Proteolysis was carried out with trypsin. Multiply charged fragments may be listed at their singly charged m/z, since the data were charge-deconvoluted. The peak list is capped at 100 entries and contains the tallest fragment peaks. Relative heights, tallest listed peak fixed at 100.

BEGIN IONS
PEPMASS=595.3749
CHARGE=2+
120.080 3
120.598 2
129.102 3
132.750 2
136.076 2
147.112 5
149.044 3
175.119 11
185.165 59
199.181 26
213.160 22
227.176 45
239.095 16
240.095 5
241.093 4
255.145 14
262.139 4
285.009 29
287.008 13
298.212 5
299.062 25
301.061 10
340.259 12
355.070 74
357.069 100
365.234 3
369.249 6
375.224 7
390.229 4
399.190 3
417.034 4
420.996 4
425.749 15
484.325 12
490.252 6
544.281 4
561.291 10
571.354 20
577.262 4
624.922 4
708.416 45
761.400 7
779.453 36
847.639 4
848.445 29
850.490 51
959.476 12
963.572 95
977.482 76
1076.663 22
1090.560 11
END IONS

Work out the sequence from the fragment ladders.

The precursor m/z of 595.3749 at charge 2+ translates to a neutral mass of 1188.735 Da.

The y ladder begins at 19.018 (water plus a proton) and is read from the C-terminus:
y1 175.119: +156.101 = R
y 484.325: +309.206 = residues left unassigned
y 571.354: +87.029 = S
y 708.416: +137.062 = H
y 779.453: +71.037 = A
y 850.490: +71.037 = A
y 963.572: +113.082 = L/I
y 1076.663: +113.091 = L/I
Remainder from the last y ion to MH+: 113.08 = L/I

b series, N-terminal residue first, counted from a proton (1.007):
b2 227.176: +226.169 = a mass that would fit L/I + L/I
b3 340.259: +113.083 = L/I

Combined: LLLAAHS{309.206}R. These steps give only the mass of each gap. L stands for leucine or isoleucine, which have the same mass.

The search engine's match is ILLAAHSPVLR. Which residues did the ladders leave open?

- PVL: calculated 309.205, observed 309.206
Total: 1188.734 Da calculated, 1188.735 Da from the precursor.

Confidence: 0.99
Ions assigned: y1 at 175.12, a2 at 199.18, b2 at 227.18, int LLA at 298.21, b3 at 340.26, int LLAA at 369.25, y7(2+) at 390.23, y8(2+) at 425.75, y4 at 484.33, y5 at 571.35, y6 at 708.42, y7 at 779.45, y8 at 850.49, y9 at 963.57, y10 at 1076.66